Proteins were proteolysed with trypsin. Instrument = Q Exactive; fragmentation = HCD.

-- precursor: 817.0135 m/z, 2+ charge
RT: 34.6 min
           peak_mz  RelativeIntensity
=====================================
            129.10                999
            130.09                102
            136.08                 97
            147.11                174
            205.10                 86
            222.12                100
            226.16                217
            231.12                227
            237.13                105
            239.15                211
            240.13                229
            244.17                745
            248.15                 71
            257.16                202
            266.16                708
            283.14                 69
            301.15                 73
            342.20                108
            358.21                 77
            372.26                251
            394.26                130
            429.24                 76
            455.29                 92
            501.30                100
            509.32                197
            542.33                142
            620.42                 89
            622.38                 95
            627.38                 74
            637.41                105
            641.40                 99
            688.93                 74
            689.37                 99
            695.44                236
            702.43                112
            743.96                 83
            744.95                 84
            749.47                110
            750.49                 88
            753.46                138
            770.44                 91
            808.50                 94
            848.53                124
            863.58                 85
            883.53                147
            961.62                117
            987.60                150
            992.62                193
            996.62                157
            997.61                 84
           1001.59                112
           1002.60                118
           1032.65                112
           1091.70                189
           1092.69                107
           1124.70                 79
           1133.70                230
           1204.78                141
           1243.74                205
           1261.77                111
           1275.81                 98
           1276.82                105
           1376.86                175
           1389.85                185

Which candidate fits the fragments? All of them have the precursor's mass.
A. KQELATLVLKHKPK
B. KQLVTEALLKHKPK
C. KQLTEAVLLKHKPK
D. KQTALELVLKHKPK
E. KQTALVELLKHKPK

Option E, KQTALVELLKHKPK. The matched b and y ions number 16 for A, 18 for B, 18 for C, 22 for D and 25 for E.

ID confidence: 99%
Peak identities: y1-H2O (129.10), y1-NH3 (130.09), y1 (147.11), y2-H2O (226.16), b2-H2O (239.15), b2-NH3 (240.13), y2 (244.17), b2 (257.16), KH internal (266.16), QTA-H2O internal (283.14), QTA internal (301.15), LVE internal (342.20), b3 (358.21), y3 (372.26), KHK internal (394.26), b4 (429.24), LVEL internal (455.29), y4 (509.32), b5 (542.33), b11-H2O(2+) (622.38), y5 (637.41), b6 (641.40), y12(2+) (688.93), b12(2+) (695.44), b13(2+) (743.96), y6 (750.49), b7 (770.44), precursor-NH3(2+) (808.50), y7 (863.58), b8 (883.53), y8 (992.62), y9 (1091.70), b10 (1124.70), y10 (1204.78), b11-H2O (1243.74), b11 (1261.77), y11 (1275.81), y11+i (1276.82), y12 (1376.86), b12 (1389.85)